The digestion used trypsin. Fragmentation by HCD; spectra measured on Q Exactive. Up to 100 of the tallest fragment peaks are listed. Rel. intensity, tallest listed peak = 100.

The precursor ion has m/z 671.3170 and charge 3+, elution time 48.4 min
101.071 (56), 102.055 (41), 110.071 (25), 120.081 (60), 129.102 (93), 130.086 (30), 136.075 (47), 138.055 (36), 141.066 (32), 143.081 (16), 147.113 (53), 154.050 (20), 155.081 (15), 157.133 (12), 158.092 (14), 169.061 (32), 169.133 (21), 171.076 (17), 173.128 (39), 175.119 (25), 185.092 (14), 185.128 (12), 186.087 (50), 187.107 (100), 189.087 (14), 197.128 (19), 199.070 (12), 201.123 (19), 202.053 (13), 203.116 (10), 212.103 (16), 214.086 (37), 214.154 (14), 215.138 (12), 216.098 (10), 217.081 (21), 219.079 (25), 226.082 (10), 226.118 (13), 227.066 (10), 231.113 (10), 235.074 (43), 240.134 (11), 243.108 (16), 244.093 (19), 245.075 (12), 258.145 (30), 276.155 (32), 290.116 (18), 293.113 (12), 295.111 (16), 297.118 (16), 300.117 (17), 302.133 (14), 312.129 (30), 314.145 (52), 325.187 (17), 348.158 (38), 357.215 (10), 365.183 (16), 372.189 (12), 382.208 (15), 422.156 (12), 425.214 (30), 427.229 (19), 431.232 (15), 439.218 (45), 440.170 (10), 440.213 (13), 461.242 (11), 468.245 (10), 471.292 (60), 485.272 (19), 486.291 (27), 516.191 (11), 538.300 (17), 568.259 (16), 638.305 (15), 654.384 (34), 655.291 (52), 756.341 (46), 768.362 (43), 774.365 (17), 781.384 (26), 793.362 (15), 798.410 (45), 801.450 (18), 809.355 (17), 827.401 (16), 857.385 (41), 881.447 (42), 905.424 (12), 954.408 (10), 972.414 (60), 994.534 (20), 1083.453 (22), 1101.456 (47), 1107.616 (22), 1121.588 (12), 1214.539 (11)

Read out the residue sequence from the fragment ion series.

Precursor at m/z 671.3170 and 3+, hence neutral mass 2010.929 Da.

The y series goes from the C-terminus, and its starting value is water plus a proton (19.018):
y1 147.113: +128.095 = K
y2 276.155: +129.042 = E
y3 439.218: +163.063 = Y
y4 568.259: +129.041 = E
y5 655.291: +87.032 = S
y6 756.341: +101.050 = T
y7 857.385: +101.044 = T
y8 972.414: +115.029 = D
y9 1101.456: +129.042 = E
y10 1214.539: +113.083 = L/I
Beyond the last y ion, up to the whole peptide (MH+): 797.40 = an open gap

b ladder, starting at 1.007 for a proton, read from the N-terminus:
b2 186.087: +185.080 = a gap that fits A + N, or G + Q (order open)
b3 314.145: +128.058 = Q
b4 427.229: +113.084 = L/I
b 798.410: +371.181 = an open gap

These singly charged ions give only part of the sequence: [185.080 Da]QL[371.181 Da]LEDTTSEYEK. Each L may be isoleucine.

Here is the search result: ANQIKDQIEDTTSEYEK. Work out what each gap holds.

Gap 185.080 -> AN (185.080)
Gap 371.181 -> KDQ (371.180)
Total: 2010.938 Da calculated, 2010.929 Da from the precursor.

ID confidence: almost certain
Annotated peaks: 129.10 -> y1-H2O, 972.41 -> y8, 101.07 -> imm(Q), 147.11 -> y1, 314.15 -> b3, 655.29 -> y5, 186.09 -> b2, 136.08 -> imm(Y), 1101.46 -> y9, 756.34 -> y6, 798.41 -> b7, 439.22 -> y3, 857.39 -> y7, 102.06 -> imm(E), 169.06 -> b2-NH3, 276.16 -> y2, 130.09 -> y1-NH3, 258.15 -> y2-H2O, 781.38 -> b7-NH3, 1083.45 -> y9-H2O, 427.23 -> b4, 485.27 -> QIKD internal, 538.30 -> b5-NH3, 297.12 -> b3-NH3, 568.26 -> y4, 793.36 -> y13^2, 158.09 -> a2, 372.19 -> KDQ internal, 422.16 -> EYE internal, 905.42 -> y15-NH3^2, 1214.54 -> y10, 954.41 -> y8-H2O, 357.22 -> IKD internal